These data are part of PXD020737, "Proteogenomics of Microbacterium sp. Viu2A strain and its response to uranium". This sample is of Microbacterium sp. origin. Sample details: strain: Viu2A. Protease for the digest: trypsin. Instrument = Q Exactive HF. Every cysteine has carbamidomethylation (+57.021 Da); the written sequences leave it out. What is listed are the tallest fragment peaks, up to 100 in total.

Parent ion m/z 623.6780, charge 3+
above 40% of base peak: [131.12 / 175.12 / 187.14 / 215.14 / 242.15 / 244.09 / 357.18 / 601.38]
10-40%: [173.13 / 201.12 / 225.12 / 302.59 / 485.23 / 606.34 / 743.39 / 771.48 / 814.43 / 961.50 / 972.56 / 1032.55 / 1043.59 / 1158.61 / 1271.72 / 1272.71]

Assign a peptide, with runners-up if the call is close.
LQNEILDASNGLGAAVKR
Certainty: confident, 99%
Close rivals: nothing close

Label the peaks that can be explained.
y1 175.12
y6 601.38
y8 771.48
y10 972.56
y11 1043.59
y12 1158.61
y13 1271.72
y16^2 814.43
b2 242.15
b4 485.23
b2-NH3 225.12
internal-NE 244.09
internal-NEI 357.18

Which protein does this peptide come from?
Small ribosomal subunit protein uS7 (rpsG, A0A2K2XT58, Microbacterium testaceum), residues 120 to 137; number of other genes with the same peptide: 1.

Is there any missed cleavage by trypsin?
1: after K17.

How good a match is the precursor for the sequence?
Computed m/z 623.6778, giving +0.3 ppm error.

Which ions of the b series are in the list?
b2 and b4.